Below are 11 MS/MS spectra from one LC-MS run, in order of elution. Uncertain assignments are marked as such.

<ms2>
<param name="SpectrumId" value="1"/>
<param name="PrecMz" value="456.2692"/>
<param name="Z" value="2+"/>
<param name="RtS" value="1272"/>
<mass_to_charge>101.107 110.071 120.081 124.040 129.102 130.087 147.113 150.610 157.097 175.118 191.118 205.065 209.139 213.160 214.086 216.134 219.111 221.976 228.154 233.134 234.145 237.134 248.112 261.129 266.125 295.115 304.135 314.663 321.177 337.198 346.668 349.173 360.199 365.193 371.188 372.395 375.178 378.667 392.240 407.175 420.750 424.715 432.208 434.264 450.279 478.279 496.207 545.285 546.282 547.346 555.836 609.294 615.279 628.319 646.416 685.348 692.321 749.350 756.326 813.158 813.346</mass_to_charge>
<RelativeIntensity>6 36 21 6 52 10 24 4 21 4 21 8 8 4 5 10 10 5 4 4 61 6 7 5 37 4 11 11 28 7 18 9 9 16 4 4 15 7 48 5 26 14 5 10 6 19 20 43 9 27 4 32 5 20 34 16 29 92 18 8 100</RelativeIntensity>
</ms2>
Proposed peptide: AGHVLISSK (confident)
Modified residues: none | Precursor error: +0.3 ppm | Order taken from the database: none
Fragment ions:
147.113  y1
234.145  y2
321.177  y3
434.264  y4
547.346  y5
646.416  y6
392.240  y7(2+)
420.750  y8(2+)
266.125  b3
365.193  b4
478.279  b5
129.102  y1-H2O
130.087  y1-NH3
216.134  y2-H2O
248.112  b3-H2O
337.198  a4
450.279  a5
101.107  immonium K
110.071  immonium H
Likely co-fragmented peptide: VGM(ox)LM(ox)DSK, 2+, precursor 456.71. Ions: b2 157.097, b3 304.135, y3 349.173, y4 496.207, y5 609.294, y6 756.326, y7 813.346

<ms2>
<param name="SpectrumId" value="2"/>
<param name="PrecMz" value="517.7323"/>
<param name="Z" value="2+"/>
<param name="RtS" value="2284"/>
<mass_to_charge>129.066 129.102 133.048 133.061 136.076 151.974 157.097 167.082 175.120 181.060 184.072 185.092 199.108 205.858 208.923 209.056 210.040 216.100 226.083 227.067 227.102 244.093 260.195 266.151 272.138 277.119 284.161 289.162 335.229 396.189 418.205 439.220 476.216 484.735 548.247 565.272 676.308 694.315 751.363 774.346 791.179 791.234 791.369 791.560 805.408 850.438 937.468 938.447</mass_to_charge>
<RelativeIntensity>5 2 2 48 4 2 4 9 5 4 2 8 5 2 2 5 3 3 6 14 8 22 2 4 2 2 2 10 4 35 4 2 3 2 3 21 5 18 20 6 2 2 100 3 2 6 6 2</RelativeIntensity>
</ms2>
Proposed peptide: DQPEFENR (confident)
Modified residues: none | Precursor error: +3.4 ppm | Order taken from the database: D1-Q2
Fragment ions:
175.120  y1
289.162  y2
418.205  y3
565.272  y4
694.315  y5
791.369  y6
396.189  y6(2+)
244.093  b2
272.138  y2-NH3
548.247  y4-NH3
676.308  y5-H2O
774.346  y6-NH3
226.083  b2-H2O
227.067  b2-NH3
216.100  a2
199.108  int. PE-CO
227.102  int. PE
277.119  int. EF

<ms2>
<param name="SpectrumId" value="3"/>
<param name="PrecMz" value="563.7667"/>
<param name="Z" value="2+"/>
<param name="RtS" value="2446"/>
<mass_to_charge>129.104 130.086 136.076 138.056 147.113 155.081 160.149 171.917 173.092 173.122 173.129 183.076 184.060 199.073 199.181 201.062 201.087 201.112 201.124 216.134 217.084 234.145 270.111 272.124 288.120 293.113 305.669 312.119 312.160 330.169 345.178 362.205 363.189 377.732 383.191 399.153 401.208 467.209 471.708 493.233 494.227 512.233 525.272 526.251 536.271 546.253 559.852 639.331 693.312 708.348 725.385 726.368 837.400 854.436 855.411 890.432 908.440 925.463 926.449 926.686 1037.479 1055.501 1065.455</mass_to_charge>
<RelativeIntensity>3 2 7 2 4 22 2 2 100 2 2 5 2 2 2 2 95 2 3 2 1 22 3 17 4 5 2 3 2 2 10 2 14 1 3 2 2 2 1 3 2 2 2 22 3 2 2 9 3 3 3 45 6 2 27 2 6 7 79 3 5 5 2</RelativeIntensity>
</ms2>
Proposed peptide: no peptide assigned

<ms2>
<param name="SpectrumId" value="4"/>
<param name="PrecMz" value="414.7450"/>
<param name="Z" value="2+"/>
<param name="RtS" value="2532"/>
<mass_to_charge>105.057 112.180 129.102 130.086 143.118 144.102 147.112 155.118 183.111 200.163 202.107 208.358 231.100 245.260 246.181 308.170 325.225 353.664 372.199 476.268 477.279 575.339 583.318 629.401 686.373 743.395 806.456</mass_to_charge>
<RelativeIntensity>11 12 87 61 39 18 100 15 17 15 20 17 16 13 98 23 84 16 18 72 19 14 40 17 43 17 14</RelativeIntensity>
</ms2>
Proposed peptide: none found

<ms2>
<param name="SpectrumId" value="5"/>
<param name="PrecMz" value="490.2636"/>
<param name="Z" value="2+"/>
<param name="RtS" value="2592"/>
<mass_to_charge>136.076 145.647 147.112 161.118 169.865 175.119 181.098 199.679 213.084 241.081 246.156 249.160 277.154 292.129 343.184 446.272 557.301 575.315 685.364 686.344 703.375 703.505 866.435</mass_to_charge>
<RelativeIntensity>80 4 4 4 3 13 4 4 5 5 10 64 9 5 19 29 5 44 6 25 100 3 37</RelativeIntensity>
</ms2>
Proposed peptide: LYQESLAR (confident)
Modified residues: none | Precursor error: -0.8 ppm | Order taken from the database: S5-L6
Fragment ions:
175.119  y1
246.156  y2
446.272  y4
575.315  y5
703.375  y6
866.435  y7
277.154  b2
557.301  y5-H2O
685.364  y6-H2O
686.344  y6-NH3
343.184  y6-H2O(2+)
249.160  a2
292.129  int. YQ
136.076  immonium Y

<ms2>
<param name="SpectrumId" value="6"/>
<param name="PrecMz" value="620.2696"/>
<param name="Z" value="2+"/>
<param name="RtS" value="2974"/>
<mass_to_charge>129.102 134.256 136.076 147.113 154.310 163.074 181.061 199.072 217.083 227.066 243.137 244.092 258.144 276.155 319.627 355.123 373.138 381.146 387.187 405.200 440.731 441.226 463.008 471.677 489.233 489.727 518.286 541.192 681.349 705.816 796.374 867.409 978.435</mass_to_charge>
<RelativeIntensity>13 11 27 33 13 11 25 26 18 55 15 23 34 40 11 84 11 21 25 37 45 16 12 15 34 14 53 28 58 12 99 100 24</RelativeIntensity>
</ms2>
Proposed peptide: EDQADYLEEK (probable)
Modified residues: none | Precursor error: -4.5 ppm | Order taken from the database: E1-Q3
Fragment ions:
147.113  y1
276.155  y2
405.200  y3
518.286  y4
681.349  y5
796.374  y6
867.409  y7
373.138  b3
129.102  y1-H2O
258.144  y2-H2O
387.187  y3-H2O
978.435  y8-NH3
489.233  y8-H2O(2+)
489.727  y8-NH3(2+)
227.066  b2-H2O
355.123  b3-H2O
541.192  b5-H2O
217.083  a2
243.137  int. LE
244.092  int. DQ
136.076  immonium Y

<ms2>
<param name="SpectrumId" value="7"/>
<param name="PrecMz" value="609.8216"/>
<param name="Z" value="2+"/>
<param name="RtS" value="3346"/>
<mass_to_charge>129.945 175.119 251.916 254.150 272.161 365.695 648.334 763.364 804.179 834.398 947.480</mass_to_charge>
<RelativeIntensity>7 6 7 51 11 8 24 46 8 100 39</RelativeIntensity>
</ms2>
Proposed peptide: GTLLADTTAAER (probable)
Modified residues: none | Precursor error: +2.8 ppm | Order taken from the database: G1-L3, T7-E11
Fragment ions:
175.119  y1
648.334  y6
763.364  y7
834.398  y8
947.480  y9
272.161  b3
254.150  b3-H2O

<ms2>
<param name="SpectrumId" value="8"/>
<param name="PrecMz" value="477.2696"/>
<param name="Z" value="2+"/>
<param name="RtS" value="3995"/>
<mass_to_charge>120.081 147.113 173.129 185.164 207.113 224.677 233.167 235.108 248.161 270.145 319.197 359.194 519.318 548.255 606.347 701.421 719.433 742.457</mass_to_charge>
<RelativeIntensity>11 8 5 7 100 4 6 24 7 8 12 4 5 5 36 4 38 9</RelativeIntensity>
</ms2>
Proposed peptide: SFISSIATK (probable)
Modified residues: none | Precursor error: +1.8 ppm | Order taken from the database: S1-F2, S5-I6
Fragment ions:
147.113  y1
248.161  y2
319.197  y3
519.318  y5
606.347  y6
719.433  y7
235.108  b2
701.421  y7-H2O
207.113  a2
359.194  int. SSIA
120.081  immonium F

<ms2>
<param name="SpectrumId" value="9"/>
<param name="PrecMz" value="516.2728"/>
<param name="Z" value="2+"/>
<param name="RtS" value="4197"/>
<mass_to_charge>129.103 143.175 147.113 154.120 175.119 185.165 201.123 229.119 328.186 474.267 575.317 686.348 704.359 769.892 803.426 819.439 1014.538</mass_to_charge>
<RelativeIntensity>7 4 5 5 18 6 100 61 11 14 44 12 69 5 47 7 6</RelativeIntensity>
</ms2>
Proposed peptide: DLVETAIDR (confident)
Modified residues: none | Precursor error: +1.5 ppm | Order taken from the database: D1-L2, A6-D8
Fragment ions:
175.119  y1
474.267  y4
575.317  y5
704.359  y6
803.426  y7
229.119  b2
328.186  b3
686.348  y6-H2O
201.123  a2

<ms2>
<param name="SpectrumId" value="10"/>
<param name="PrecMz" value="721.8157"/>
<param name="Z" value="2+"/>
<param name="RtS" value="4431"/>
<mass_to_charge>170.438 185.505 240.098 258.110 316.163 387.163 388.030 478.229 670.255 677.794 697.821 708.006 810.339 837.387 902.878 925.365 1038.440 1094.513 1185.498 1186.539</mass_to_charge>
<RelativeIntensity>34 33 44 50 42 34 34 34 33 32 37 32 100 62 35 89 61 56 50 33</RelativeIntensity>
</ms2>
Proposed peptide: no peptide assigned

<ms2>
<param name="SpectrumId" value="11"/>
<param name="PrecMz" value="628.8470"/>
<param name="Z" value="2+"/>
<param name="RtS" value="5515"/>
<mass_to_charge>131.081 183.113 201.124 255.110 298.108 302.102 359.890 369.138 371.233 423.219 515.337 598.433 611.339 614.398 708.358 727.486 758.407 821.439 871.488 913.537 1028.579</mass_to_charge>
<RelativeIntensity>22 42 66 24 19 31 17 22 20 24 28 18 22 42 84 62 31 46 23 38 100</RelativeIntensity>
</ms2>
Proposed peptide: EVDGEIVNILR (probable)
Modified residues: none | Precursor error: +1.8 ppm | Order taken from the database: E1-V2, G4-E5, N8-R11
Fragment ions:
515.337  y4
614.398  y5
727.486  y6
913.537  y8
1028.579  y9
201.124  a2
302.102  int. DGE

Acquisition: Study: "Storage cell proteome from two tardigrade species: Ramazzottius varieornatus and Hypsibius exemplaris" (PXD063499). Species listed for the study: Ramazzottius varieornatus and Hypsibius exemplaris. The sample: material: storage cells; treatment: starved 48 h. Protein digestion was performed with trypsin. Instrument: Orbitrap Exploris 480, HCD.